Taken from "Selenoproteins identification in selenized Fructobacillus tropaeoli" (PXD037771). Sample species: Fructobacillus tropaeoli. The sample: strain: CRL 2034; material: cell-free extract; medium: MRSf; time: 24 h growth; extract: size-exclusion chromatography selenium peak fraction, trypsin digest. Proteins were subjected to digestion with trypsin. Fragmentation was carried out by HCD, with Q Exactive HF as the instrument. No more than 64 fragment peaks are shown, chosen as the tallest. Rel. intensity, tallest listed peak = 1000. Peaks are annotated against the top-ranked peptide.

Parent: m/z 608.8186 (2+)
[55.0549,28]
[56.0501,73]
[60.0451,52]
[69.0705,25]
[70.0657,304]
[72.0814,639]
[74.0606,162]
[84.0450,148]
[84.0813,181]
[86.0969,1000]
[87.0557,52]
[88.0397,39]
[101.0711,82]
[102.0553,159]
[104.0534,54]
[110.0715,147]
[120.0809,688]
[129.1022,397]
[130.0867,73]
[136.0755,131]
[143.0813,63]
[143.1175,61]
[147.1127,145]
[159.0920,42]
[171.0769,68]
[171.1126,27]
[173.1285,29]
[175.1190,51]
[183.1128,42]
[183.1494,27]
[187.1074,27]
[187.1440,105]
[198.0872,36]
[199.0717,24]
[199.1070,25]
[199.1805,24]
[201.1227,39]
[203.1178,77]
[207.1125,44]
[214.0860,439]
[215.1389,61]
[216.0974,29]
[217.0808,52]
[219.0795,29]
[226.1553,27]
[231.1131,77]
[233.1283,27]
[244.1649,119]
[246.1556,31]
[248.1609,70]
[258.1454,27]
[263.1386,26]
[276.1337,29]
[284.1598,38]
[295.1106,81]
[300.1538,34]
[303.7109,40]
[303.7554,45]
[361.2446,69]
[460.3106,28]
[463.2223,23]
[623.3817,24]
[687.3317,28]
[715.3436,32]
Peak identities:
m/z 147.1127: y1 +K
m/z 248.1609: y2 +T
m/z 361.2446: y3 +L
m/z 460.3106: y4 +V
m/z 623.3817: y5 +Y
m/z 295.1106: b2 +FM[Oxidation]
m/z 129.1022: y1-H2O
m/z 130.0867: y1-NH3
m/z 231.1131: b2-CH4SO
m/z 187.1440: int. LT-CO
m/z 215.1389: int. LT
m/z 219.0795: int. M[Oxidation]A
m/z 263.1386: int. VY
m/z 300.1538: int. AEV
m/z 463.2223: int. AEVY
m/z 72.0814: imm. V
m/z 74.0606: imm. T
m/z 84.0450: imm. E-H2O
m/z 84.0813: imm. K-NH3
m/z 86.0969: imm. L/I
m/z 102.0553: imm. E
m/z 104.0534: imm. M
m/z 120.0809: imm. F
m/z 136.0755: imm. Y
Proposed sequence: FM[Oxidation]AEVYVLTK
Conf.: very strong, 99%
Calculated mass: 1215.6209 Da | Intensity explained: 64% | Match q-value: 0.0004 | Protein match: Elongation factor Tu (tuf, A0A3F3H228) | Measured neutral mass: 1215.623 Da | Order not shown by the fragments: F1-M2, A3-V5